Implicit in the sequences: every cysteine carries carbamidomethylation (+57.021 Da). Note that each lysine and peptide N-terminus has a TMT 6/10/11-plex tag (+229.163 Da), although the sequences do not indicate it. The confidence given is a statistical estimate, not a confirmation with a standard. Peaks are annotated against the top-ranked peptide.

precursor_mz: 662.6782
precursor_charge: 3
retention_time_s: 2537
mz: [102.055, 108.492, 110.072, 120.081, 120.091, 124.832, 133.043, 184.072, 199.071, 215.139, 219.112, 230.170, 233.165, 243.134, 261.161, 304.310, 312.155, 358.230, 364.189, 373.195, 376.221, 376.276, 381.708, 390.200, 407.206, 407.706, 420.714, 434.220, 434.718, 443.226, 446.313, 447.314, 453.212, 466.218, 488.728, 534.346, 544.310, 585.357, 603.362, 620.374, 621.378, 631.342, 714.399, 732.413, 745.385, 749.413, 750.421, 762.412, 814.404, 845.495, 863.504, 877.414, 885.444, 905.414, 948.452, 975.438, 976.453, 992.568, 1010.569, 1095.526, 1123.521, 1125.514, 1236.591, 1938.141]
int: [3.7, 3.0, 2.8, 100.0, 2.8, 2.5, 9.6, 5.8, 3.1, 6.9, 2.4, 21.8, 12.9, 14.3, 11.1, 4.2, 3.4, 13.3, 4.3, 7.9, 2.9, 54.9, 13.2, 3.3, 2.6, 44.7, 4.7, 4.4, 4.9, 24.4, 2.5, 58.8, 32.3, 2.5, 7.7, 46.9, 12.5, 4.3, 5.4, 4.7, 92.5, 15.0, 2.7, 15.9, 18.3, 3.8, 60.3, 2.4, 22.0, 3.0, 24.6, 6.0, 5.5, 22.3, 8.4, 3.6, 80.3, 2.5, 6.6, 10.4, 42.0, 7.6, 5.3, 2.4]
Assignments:
| m/z | ion |
|---|---|
| 376.28 | y1 +K |
| 447.31 | y2 +A |
| 534.35 | y3 +S |
| 621.38 | y4 +S |
| 750.42 | y5 +E |
| 863.50 | y6 +L |
| 1010.57 | y7 +F |
| 358.23 | b1 +Q |
| 544.31 | b2 +W |
| 631.34 | b3 +S |
| 745.39 | b4 +N |
| 905.41 | b5 +C |
| 976.45 | b6 +A |
| 1123.52 | b7 +F |
| 603.36 | y4-H2O |
| 732.41 | y5-H2O |
| 845.50 | y6-H2O |
| 992.57 | y7-H2O |
| 877.41 | a5 |
| 948.45 | a6 |
| 1095.53 | a7 |
| 215.14 | LE-CO internal |
| 219.11 | AF internal |
| 233.17 | FL-CO internal |
| 243.13 | LE internal |
| 261.16 | FL internal |
| 390.20 | FLE internal |
| 102.06 | immonium E |
| 120.08 | immonium F |
| 133.04 | immonium C(cam) |
| 230.17 | cleaved tag |
Best match: QWSNCAFLESSAK - 0.99
Elemental formula: C82[13C]8H138N20[15N]2O26S; Monoisotopic mass: 1985.0082 Da; Precursor mass error: +2.3 ppm; Cleavages seen: 12 of 12; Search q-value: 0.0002; Observed mass: 1985.013 Da

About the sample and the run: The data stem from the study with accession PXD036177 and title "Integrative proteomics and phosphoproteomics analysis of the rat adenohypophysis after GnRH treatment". The analysed material came from Rattus norvegicus. The proteins underwent trypsin digestion. The mass spectrometer used was Q Exactive HF, with HCD as the fragmentation method.